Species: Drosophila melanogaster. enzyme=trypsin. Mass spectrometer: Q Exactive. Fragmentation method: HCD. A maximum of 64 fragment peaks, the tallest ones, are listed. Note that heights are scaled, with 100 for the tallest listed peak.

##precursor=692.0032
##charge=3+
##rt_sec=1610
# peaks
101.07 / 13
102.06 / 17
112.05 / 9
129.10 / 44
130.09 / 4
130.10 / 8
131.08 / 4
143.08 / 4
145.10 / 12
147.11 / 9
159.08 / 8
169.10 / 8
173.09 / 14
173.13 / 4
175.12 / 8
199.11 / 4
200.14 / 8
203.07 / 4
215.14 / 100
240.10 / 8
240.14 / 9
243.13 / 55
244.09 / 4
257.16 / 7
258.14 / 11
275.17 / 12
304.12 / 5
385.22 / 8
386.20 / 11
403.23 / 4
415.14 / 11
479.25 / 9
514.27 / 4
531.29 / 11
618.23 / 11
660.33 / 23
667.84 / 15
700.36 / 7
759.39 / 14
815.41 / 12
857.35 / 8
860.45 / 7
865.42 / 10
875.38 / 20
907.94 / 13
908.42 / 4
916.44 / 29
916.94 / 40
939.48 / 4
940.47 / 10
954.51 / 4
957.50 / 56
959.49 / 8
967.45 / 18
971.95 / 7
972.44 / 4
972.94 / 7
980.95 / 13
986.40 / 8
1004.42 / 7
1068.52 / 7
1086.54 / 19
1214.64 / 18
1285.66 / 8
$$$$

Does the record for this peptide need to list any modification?
Nope.

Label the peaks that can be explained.
147.11,y1
275.17,y2
403.23,y3
531.29,y4
660.33,y5
759.39,y6
860.45,y7
957.50,y8
479.25,y8²⁺
1086.54,y9
1214.64,y10
1285.66,y11
700.36,y12²⁺
815.41,y14²⁺
916.44,y16²⁺
980.95,y17²⁺
243.13,b2
129.10,y1-H2O
130.09,y1-NH3
257.16,y2-H2O
258.14,y2-NH3
385.22,y3-H2O
386.20,y3-NH3
514.27,y4-NH3
939.48,y8-H2O
940.47,y8-NH3
1068.52,y9-H2O
907.94,y16-NH3²⁺
971.95,y17-H2O²⁺
972.44,y17-NH3²⁺
215.14,a2
199.11,internal PT
200.14,internal AK
203.07,internal SD
244.09,internal EN
304.12,internal SDT
101.07,imm(Q)
102.06,imm(E)
916.94,y16²⁺ M+1
972.94,y17-NH3²⁺ M+1

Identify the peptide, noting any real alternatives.
IESDTENAKEPTVEQQQK
Est. probability: 0.99

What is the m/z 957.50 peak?
m/z 957.50, ion y8, the last 8 residues (PTVEQQQK), charge 1+.

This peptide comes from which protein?
Disks large 1 tumor suppressor protein (dlg1, P31007), residues 157 to 174.

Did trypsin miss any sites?
Yes, 1: after K9.